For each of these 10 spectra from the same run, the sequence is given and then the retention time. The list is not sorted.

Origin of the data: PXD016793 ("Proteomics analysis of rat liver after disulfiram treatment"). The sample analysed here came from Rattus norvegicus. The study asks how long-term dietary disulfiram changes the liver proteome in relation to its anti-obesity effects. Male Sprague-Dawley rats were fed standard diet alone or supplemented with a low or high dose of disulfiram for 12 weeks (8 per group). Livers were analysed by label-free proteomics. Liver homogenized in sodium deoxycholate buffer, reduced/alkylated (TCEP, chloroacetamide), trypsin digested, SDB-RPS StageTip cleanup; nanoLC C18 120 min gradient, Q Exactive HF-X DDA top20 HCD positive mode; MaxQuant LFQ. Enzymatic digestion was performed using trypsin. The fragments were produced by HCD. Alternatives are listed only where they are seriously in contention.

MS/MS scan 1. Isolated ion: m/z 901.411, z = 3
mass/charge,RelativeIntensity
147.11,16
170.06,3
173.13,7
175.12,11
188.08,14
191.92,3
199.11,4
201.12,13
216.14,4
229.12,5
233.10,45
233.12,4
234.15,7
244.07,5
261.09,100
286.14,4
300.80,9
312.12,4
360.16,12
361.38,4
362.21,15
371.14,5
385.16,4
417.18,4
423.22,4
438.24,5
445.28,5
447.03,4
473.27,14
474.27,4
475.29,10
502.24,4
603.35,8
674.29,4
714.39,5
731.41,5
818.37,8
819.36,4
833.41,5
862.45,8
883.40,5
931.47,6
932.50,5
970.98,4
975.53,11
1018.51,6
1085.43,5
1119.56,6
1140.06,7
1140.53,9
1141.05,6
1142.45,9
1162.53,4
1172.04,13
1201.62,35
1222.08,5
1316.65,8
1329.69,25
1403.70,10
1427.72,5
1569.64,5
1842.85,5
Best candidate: MEVGPTM(ox)VGDEHSDPELMQQLGASK, probability 99%
Ion assignments: 147.11 is y1+, 199.11 is int. PT, 201.12 is int. EV-CO, 216.14 is y2-H2O+, 229.12 is int. EV, 233.10 is a2+, 234.15 is y2+, 261.09 is b2+, 286.14 is int. EVG, 360.16 is b3+, 362.21 is y4+, 417.18 is b4+, 475.29 is y5+, 502.24 is int. ELMQ, 603.35 is y6+, 714.39 is y7-NH3+, 731.41 is y7+, 862.45 is y8+, 975.53 is y9+, 1172.04 is y22++, 1201.62 is y11+, 1316.65 is y12+, 1403.70 is y13+
tR = 98.8 min

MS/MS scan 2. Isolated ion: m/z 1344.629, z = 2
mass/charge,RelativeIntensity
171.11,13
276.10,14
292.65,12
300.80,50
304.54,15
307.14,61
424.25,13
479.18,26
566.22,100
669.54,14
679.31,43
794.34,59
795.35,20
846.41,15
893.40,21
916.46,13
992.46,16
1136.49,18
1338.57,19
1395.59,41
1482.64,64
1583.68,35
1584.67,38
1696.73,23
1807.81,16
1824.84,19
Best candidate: GLASLFQM(ox)QLTSGTTNEVDISGDC(cam)K, probability 99%
Ion assignments: 171.11 is b2+, 276.10 is int. QM(ox), 307.14 is y2+, 424.25 is b5-H2O+, 479.18 is y4+, 566.22 is y5+, 679.31 is y6+, 794.34 is y7+, 846.41 is b8-H2O+, 893.40 is y8+, 1136.49 is y10+, 1338.57 is y12+, 1395.59 is y13+, 1482.64 is y14+, 1583.68 is y15+, 1584.67 is y15+ M+1, 1807.81 is y17-NH3+, 1824.84 is y17+
tR = 129.5 min

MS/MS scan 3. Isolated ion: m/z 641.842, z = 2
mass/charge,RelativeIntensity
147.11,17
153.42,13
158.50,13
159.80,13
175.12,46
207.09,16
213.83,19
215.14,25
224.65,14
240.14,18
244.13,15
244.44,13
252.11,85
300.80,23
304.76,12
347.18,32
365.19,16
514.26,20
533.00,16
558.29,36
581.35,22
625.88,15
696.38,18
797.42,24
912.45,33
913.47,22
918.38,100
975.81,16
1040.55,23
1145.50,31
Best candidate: IEKDTDGHLVR, probability 99%
Ion assignments: 175.12 is y1+, 215.14 is a2+, 581.35 is y5+, 696.38 is y6+, 797.42 is y7+, 912.45 is y8+, 1040.55 is y9+
tR = 29.2 min

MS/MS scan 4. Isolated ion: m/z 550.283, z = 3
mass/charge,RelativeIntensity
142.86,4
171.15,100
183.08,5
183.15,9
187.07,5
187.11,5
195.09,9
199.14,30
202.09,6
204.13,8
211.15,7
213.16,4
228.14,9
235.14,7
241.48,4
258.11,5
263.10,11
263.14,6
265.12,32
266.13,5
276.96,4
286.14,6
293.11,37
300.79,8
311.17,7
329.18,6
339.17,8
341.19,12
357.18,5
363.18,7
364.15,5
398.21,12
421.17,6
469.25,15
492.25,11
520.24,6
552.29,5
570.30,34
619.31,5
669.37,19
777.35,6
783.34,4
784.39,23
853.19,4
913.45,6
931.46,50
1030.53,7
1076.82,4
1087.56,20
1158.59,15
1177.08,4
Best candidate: VVYEAGVFDVTAGHGK, probability 99%
Ion assignments: 171.15 is a2+, 187.11 is y2-NH3+, 195.09 is int. GH, 199.14 is b2+, 204.13 is y2+, 228.14 is int. AGV, 235.14 is int. VY-CO, 258.11 is int. EAG, 263.10 is int. FD, 263.14 is int. VY, 265.12 is int. YE-CO, 266.13 is int. AGH, 293.11 is int. YE, 329.18 is int. VTAG, 341.19 is y3+, 357.18 is int. EAGV, 364.15 is int. YEA, 398.21 is y4+, 421.17 is int. YEAG, 469.25 is y5+, 552.29 is y6-H2O+, 570.30 is y6+, 619.31 is b6+, 669.37 is y7+, 784.39 is y8+, 913.45 is y9-H2O+, 931.46 is y9+, 1030.53 is y10+, 1087.56 is y11+, 1158.59 is y12+
tR = 86.9 min

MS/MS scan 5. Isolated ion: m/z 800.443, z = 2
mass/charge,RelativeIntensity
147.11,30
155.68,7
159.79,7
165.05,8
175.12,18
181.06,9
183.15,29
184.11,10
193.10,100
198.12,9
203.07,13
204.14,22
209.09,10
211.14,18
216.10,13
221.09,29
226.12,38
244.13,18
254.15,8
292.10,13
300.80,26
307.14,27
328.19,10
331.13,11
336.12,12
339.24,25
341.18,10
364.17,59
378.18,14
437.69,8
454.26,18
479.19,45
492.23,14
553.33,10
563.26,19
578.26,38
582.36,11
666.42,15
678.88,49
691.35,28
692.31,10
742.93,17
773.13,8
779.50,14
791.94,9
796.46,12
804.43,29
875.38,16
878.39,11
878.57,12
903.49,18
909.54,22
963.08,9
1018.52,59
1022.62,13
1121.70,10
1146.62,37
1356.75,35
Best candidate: DKPLKDVIIVDC(cam)GK, probability 99%
Ion assignments: 147.11 is y1+, 183.15 is int. PL-CO, 204.14 is y2+, 211.14 is int. PL, 226.12 is b2-H2O+, 244.13 is b2+, 328.19 is int. DVI, 339.24 is int. KPL, 341.18 is b3+, 364.17 is y3+, 454.26 is b4+, 479.19 is y4+, 553.33 is int. PLKDV, 578.26 is y5+, 582.36 is b5+, 666.42 is int. PLKDVI, 678.88 is y12++, 691.35 is y6+, 742.93 is y13++, 796.46 is b7+, 804.43 is y7+, 903.49 is y8+, 909.54 is b8+, 1018.52 is y9+, 1022.62 is b9+, 1121.70 is b10+, 1146.62 is y10+, 1356.75 is y12+
Likely also present: GYDSAGVGLDGGNDKDWEANAC(cam)K (3+, m/z 800.34): 221.09 is b2+, 307.14 is y2+, 336.12 is b3+, 378.18 is y3+, 492.23 is y4+, 563.26 is y5+, 692.31 is y6+, 878.39 is y7+
tR = 75.1 min

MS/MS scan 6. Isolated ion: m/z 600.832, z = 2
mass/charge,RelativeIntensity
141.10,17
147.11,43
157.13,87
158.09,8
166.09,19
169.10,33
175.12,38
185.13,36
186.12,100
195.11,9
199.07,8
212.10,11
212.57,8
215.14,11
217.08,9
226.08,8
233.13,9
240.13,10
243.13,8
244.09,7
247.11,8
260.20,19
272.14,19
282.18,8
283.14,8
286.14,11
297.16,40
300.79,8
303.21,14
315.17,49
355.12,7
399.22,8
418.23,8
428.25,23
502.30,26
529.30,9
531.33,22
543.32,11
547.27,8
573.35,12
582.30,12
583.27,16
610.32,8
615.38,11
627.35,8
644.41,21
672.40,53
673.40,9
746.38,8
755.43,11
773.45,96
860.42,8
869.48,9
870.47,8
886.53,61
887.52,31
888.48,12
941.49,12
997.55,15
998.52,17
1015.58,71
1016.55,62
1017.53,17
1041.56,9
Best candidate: AIENELLDRK, probability 99%
Ion assignments: 147.11 is y1+, 157.13 is a2+, 185.13 is b2+, 303.21 is y2+, 531.33 is y4+, 644.41 is y5+, 773.45 is y6+, 869.48 is y7-H2O+, 870.47 is y7-NH3+, 998.52 is y8-H2O+
tR = 63.5 min

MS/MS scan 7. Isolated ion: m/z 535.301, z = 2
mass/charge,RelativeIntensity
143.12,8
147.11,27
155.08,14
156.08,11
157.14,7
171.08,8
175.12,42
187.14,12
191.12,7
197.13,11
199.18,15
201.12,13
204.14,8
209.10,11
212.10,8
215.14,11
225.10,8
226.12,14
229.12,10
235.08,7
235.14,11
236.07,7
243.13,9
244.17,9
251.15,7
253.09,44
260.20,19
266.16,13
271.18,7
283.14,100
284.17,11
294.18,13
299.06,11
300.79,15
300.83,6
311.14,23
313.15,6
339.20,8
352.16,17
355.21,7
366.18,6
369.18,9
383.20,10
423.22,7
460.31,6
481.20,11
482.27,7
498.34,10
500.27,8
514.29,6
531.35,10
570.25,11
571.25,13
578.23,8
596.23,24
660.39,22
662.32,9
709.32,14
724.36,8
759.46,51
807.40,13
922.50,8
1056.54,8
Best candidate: FYVEASILK, probability 99%
Ion assignments: 147.11 is y1+, 260.20 is y2+, 283.14 is a2+, 311.14 is b2+, 460.31 is y4+, 531.35 is y5+, 660.39 is y6+, 759.46 is y7+
tR = 101.4 min

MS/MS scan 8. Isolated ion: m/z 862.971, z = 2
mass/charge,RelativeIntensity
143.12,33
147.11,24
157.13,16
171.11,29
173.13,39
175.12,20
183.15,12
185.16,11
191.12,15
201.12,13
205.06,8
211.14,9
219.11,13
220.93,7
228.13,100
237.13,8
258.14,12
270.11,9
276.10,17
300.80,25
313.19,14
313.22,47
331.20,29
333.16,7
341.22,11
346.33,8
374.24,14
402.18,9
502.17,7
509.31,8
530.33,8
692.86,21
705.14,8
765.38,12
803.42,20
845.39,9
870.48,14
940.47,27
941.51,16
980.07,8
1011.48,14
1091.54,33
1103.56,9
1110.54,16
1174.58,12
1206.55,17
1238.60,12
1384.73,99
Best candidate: VAGIPLAYHSVQDVQK, probability 99%
Ion assignments: 143.12 is a2+, 147.11 is y1+, 171.11 is b2+, 183.15 is int. IP-CO, 211.14 is int. IP, 228.13 is b3+, 258.14 is y2-NH3+, 313.22 is a4+, 341.22 is b4+, 374.24 is y3+, 692.86 is y12++, 803.42 is y7+, 940.47 is y8+, 1103.56 is y9+, 1174.58 is y10+, 1384.73 is y12+
tR = 87.2 min

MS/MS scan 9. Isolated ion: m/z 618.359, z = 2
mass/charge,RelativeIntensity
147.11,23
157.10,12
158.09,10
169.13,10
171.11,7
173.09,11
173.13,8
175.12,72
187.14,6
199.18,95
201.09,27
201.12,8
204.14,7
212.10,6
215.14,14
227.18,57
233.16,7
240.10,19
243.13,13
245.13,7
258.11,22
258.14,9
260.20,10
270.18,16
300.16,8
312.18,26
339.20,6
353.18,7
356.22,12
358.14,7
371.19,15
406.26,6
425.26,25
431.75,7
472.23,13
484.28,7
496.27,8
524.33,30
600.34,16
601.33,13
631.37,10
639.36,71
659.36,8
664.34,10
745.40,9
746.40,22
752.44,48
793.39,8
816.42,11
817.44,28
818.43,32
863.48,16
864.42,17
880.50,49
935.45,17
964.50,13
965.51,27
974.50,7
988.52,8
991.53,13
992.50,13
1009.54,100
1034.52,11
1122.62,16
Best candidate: ILEQIDVIHR, probability 99%
Ion assignments: 158.09 is y1-NH3+, 175.12 is y1+, 199.18 is a2+, 215.14 is int. LE-CO, 227.18 is b2+, 240.10 is int. EQ-H2O, 243.13 is int. LE, 258.11 is int. EQ, 312.18 is y2+, 356.22 is b3+, 425.26 is y3+, 431.75 is y7-H2O++, 484.28 is b4+, 496.27 is y8-H2O++, 524.33 is y4+, 639.36 is y5+, 752.44 is y6+, 863.48 is y7-NH3+, 880.50 is y7+, 991.53 is y8-H2O+, 1009.54 is y8+, 1122.62 is y9+
Likely also present: AEVAAEFLNDR (2+, m/z 617.81): 201.09 is b2+, 300.16 is b3+, 371.19 is b4+, 664.34 is y5+, 864.42 is y7+, 935.45 is y8+
tR = 84.7 min

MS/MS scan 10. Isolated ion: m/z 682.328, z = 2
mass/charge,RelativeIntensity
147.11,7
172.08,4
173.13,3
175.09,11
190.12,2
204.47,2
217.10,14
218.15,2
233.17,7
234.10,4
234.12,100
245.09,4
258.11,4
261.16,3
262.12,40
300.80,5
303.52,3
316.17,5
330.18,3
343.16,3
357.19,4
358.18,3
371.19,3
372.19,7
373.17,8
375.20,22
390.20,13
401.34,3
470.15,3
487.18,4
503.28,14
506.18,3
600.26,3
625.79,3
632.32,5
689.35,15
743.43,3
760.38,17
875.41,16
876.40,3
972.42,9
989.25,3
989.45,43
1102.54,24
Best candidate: NFINDAGEIQDK, probability 99%
Ion assignments: 147.11 is y1+, 233.17 is int. FI-CO, 234.12 is a2+, 245.09 is b2-NH3+, 258.11 is int. AGE, 261.16 is int. FI, 262.12 is b2+, 357.19 is b3-H2O+, 358.18 is b3-NH3+, 371.19 is int. EIQ, 372.19 is y3-H2O+, 373.17 is y3-NH3+, 375.20 is b3+, 390.20 is y3+, 503.28 is y4+, 632.32 is y5+, 689.35 is y6+, 760.38 is y7+, 875.41 is y8+, 972.42 is y9-NH3+, 989.45 is y9+
tR = 73.9 min